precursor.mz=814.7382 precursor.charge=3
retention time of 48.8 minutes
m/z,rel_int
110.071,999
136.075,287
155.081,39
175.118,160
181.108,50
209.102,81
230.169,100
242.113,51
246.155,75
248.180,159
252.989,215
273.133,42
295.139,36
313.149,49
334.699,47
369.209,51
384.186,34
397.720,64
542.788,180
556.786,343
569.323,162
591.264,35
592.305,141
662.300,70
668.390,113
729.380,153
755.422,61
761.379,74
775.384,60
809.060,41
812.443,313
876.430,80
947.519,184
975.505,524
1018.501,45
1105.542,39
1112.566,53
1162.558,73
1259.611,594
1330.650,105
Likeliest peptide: (tmt)-GPGQVSGYHAPGSAATLAC(cam)GGAAR
Assignment confidence: near certain
Mods: a TMT 6/10/11-plex tag on the N-terminus and carbamidomethylation on C19; Molecular formula: C100[13C]4H165N32[15N]O33S; Calculated mass: 2441.2073 Da; Precursor mass error: -5.9 ppm; Explained intensity: 80%; Bond coverage: 16 of 23; Residues whose order the peaks leave open: G1-Q4, C19-A22
Ions assigned: H immonium 110.071 | Y immonium 136.075 | PG internal 155.081 | y1 175.118 | HA-CO internal 181.108 | HA internal 209.102 | intact tag 230.169 | PGS internal 242.113 | y2 246.155 | APGS internal 313.149 | PGSAA internal 384.186 | b9(2+) 556.786 | b4 569.323 | y6 591.264 | b10(2+) 592.305 | y7 662.300 | b5 668.390 | b6 755.422 | y8 775.384 | precursor-NH3(3+) 809.060 | b7 812.443 | y9 876.430 | b8 975.505 | y11 1018.501 | y12 1105.542 | b9 1112.566 | y13 1162.558 | y14 1259.611 | y15 1330.650

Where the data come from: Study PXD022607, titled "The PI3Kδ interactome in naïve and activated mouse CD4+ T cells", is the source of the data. Sample: Mus musculus. Peptides were generated by digestion with trypsin. For these measurements the instrument was Q Exactive Plus and fragmentation was done by HCD.